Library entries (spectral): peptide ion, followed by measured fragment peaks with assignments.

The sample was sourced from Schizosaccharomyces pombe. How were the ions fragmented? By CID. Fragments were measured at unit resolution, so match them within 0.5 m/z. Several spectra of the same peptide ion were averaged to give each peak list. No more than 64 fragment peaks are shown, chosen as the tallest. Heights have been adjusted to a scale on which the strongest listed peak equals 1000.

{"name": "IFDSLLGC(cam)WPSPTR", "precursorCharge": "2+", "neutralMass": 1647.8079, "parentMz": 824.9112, "MZ": [373.20,460.40,557.40,558.30,576.20,597.30,644.30,646.30,661.40,671.40,672.20,689.10,690.10,695.10,717.20,728.10,743.30,744.40,745.80,746.40,760.50,768.60,770.50,773.00,779.20,780.20,784.60,788.20,792.40,801.60,804.00,806.80,807.30,809.00,810.80,812.50,813.40,815.60,816.50,872.80,888.40,889.10,903.50,904.30,906.10,907.30,960.40,961.30,1001.60,1073.40,1074.30,1075.30,1092.50,1093.20,1099.10,1100.20,1171.60,1186.60,1189.40,1273.60,1276.30,1277.30,1388.70,1474.60], "RelativeIntensity": [105,77,737,160,126,153,47,45,66,144,94,281,86,86,44,42,405,112,43,69,67,56,49,43,46,62,56,46,57,54,104,90,188,65,46,77,81,125,51,57,81,41,238,81,190,64,1000,320,77,501,343,117,402,179,46,67,44,52,65,56,165,86,56,70], "ion": ["y_3","y_4","y_5","","b_5","","","","a_6","b_6-H2O","","b_6","b_6 isotope","y_12^2+","","","y_6","y_6 isotope","","b_7","","","","","","","","","","","","","","","","","","parent-H2O^2+","","","b_8-H2O","","y_7","","","","y_8","y_8 isotope","","y_9","y_9 isotope","","b_9","","","","b_10-H2O","y_10","b_10","y_11","b_11","b_11 isotope","y_12","b_13"]}
How sure: very high, 99%